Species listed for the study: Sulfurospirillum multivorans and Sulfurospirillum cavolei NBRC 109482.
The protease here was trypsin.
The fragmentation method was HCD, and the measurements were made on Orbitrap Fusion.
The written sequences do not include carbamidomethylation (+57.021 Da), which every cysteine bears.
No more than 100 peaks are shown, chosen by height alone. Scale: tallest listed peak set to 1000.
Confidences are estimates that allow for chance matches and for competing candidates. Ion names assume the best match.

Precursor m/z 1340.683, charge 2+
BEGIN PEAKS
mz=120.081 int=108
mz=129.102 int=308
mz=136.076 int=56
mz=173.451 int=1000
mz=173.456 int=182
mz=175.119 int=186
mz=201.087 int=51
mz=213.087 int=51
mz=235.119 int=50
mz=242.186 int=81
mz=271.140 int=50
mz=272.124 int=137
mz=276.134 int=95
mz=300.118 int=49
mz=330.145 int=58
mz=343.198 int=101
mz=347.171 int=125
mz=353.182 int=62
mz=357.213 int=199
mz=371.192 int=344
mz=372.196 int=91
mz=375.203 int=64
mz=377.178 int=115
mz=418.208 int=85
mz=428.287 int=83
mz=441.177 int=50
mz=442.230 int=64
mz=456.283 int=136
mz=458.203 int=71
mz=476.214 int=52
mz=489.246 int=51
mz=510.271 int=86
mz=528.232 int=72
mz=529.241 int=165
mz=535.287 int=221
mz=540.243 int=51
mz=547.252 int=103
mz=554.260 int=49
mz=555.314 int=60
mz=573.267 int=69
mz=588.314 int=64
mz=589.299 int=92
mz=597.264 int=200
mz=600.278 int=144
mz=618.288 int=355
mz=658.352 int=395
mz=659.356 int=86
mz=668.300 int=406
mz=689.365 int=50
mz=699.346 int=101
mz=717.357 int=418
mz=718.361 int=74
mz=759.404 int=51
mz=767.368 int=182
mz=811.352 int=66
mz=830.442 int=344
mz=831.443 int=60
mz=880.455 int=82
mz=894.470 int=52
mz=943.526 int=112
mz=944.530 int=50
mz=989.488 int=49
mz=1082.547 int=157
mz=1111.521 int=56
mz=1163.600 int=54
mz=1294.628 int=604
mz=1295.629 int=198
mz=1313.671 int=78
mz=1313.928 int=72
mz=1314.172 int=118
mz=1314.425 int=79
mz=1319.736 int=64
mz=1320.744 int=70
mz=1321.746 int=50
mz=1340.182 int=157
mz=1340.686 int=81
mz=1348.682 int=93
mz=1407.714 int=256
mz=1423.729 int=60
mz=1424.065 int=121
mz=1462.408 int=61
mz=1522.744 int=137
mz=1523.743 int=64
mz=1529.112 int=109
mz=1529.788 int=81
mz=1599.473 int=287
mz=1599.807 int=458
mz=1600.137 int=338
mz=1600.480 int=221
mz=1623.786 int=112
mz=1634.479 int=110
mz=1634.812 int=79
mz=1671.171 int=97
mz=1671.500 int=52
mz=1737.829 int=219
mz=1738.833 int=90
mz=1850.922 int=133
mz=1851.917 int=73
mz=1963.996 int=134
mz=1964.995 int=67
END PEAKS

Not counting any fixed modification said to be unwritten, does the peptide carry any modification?
No reportable modification.

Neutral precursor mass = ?
The expression (m/z − 1.00728) × 2 evaluates to 2679.351 Da.

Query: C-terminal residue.
Arginine, R.

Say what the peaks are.
1294.628: y12 | 717.357: b7 | 668.300: y6 | 618.288: b6 | 830.442: b8 | 1407.714: y13 | 1737.829: y16 | 597.264: y5 | 1295.629: y12 13C | 175.119: y1 | 767.368: y7 | 529.241: b5-H2O | 1082.547: y10 | 600.278: b6-H2O | 1522.744: y14 | 1963.996: y18 | 1850.922: y17 | 347.171: internal AFQ | 377.178: y3 | 1623.786: y15 | 943.526: b9 | 120.081: imm(F) | 547.252: b5 | 699.346: b7-H2O | 1738.833: y16 13C | 418.208: internal AFQA | 880.455: y8 | 1340.686: precursor++ | 718.361: b7 13C | 1851.917: y17 13C | 458.203: b4-H2O | 1964.995: y18 13C | 1523.743: y14 13C | 831.443: b8 13C | 330.145: b3-H2O | 136.076: imm(Y) | 476.214: b4 | 201.087: b2 | 540.243: y4 | 944.530: b9 13C | 271.140: internal QAA | 689.365: a7

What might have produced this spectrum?
EAFQAAVLINTDLPDTTLVAGYSDR
Posterior probability: 99%

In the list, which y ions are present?
y1, y3, y4, y5, y6, y7, y8, y10, y12, y13, y14, y15, y16, y17 and y18.